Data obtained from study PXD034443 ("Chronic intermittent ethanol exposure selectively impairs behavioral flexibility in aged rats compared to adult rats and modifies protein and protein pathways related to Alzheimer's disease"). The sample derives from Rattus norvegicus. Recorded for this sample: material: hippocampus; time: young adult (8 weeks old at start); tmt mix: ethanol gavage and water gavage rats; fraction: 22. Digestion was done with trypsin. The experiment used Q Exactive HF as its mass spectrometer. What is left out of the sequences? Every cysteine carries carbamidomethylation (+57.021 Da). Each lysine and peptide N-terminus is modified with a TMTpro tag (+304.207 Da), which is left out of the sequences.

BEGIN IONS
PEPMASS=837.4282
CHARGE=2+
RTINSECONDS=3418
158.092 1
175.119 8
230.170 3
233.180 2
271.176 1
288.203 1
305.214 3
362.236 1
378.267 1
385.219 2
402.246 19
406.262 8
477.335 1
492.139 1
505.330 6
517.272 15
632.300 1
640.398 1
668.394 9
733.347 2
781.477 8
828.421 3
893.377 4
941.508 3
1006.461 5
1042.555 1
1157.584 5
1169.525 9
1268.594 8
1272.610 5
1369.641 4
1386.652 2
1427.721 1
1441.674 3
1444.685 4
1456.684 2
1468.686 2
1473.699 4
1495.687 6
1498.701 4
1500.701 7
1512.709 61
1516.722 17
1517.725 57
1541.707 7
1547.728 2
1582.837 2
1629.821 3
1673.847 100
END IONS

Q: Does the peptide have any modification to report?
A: No modifications to list.

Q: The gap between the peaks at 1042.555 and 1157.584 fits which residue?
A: They sit 115.029 apart, and that matches aspartate (D) (residue mass 115.027).

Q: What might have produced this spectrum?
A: TVYLCTDDNLR [99%]

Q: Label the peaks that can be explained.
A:
175.119	y1
288.203	y2
402.246	y3
517.272	y4
632.300	y5
733.347	y6
893.377	y7
1006.461	y8
1169.525	y9
1268.594	y10
406.262	b1
505.330	b2
668.394	b3
781.477	b4
941.508	b5
1042.555	b6
1157.584	b7
1272.610	b8
1386.652	b9
158.092	y1-NH3
271.176	y2-NH3
385.219	y3-NH3
378.267	a1
477.335	a2
640.398	a3
828.421	p-H2O^2+
1673.847	p
492.139	int. CTDD
305.214	intact tag

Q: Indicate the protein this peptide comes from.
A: Adhesion G protein-coupled receptor B3 (Adgrb3, D4A831), residues 1280 to 1290.